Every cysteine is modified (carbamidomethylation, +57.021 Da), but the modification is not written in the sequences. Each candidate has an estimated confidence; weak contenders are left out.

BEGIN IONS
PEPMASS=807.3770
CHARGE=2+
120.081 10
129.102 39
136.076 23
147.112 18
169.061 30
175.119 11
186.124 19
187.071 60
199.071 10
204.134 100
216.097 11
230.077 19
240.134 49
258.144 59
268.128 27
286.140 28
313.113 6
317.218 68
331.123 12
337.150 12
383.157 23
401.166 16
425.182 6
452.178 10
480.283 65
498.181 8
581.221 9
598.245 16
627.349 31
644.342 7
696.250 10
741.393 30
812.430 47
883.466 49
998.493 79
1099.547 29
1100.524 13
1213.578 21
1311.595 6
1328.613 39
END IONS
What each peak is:
| m/z | ion |
|---|---|
| 147.11 | y1 |
| 204.13 | y2 |
| 317.22 | y3 |
| 480.28 | y4 |
| 627.35 | y5 |
| 741.39 | y6 |
| 812.43 | y7 |
| 883.47 | y8 |
| 998.49 | y9 |
| 1099.55 | y10 |
| 1213.58 | y11 |
| 1328.61 | y12 |
| 187.07 | b2 |
| 286.14 | b3 |
| 401.17 | b4 |
| 129.10 | y1-H2O |
| 186.12 | y2-H2O |
| 1311.60 | y12-NH3 |
| 169.06 | b2-H2O |
| 268.13 | b3-H2O |
| 383.16 | b4-H2O |
| 498.18 | b5-NH3 |
| 598.25 | b6-H2O |
| 258.14 | a3 |
| 216.10 | NT internal |
| 230.08 | DN internal |
| 313.11 | DNT-H2O internal |
| 331.12 | DNT internal |
| 425.18 | NFY internal |
| 120.08 | F immonium |
| 136.08 | Y immonium |
Match: EGVDNTDAANFYLGK
Chance of being right: 99%
PTMs: none
Formula: C70H104N18O26
Share of listed intensity explained: 88%
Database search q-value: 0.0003
Neutral mass: 1612.739 Da
Specificity: one end was not made by the enzyme
Stretches of unproven order: E1-G2

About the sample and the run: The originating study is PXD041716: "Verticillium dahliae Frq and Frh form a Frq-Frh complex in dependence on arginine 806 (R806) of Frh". Sample origin: Verticillium dahliae JR2. Experimental condition: strain: JR2; material: mycelium; medium: simulated xylem medium; time: 2 days; extract: GFP pull-down eluate. Protease: trypsin. Acquisition instrument: Q Exactive HF. Note that fragments of known charge are reported as if singly charged.